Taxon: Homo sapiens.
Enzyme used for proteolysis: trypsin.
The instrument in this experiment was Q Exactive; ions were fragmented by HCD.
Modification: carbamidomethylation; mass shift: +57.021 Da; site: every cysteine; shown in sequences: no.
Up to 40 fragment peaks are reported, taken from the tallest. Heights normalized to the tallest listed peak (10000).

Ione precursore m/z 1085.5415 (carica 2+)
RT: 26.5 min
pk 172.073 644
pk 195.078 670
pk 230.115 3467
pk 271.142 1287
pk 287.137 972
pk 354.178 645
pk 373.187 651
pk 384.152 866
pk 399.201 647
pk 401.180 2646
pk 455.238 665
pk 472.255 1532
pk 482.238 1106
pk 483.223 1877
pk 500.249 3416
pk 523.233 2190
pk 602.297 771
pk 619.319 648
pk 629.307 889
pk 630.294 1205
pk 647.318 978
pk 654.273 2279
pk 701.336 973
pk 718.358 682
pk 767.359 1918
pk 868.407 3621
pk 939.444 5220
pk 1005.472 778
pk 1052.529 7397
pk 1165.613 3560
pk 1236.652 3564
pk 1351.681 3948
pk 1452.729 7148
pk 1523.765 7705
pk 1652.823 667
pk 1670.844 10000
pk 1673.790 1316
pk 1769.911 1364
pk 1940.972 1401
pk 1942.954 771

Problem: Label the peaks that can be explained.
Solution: {"y4+": 523.23, "y5+": 654.27, "y6+": 767.36, "y7+": 868.41, "y8+": 939.44, "y9+": 1052.53, "y10+": 1165.61, "y11+": 1236.65, "y12+": 1351.68, "y13+": 1452.73, "y14+": 1523.77, "y15+": 1670.84, "y16+": 1769.91, "y18+": 1940.97, "b2+": 230.12, "b3+": 287.14, "b4+": 401.18, "b5+": 500.25, "b6+": 647.32, "b7+": 718.36, "b10+": 1005.47, "y15-H2O+": 1652.82, "b4-NH3+": 384.15, "b5-H2O+": 482.24, "b5-NH3+": 483.22, "b6-H2O+": 629.31, "b6-NH3+": 630.29, "b7-NH3+": 701.34, "a4+": 373.19, "a5+": 472.26, "int GN": 172.07, "int GNV": 271.14, "int QGNV": 399.20}

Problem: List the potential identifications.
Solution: {"TQGNVFATDAILATLMSCTR": "confident, 99%"}

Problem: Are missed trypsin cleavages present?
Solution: None were missed.

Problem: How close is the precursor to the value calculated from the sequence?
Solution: Calc. m/z 1085.5352, error +5.8 ppm.

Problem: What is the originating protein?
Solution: Eukaryotic translation initiation factor 3 subunit D (EIF3D, O15371), residues 241 to 260.

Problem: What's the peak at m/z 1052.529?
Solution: m/z 1052.529 represents y9+, namely the last 9 residues (LATLMSCTR), charge 1+.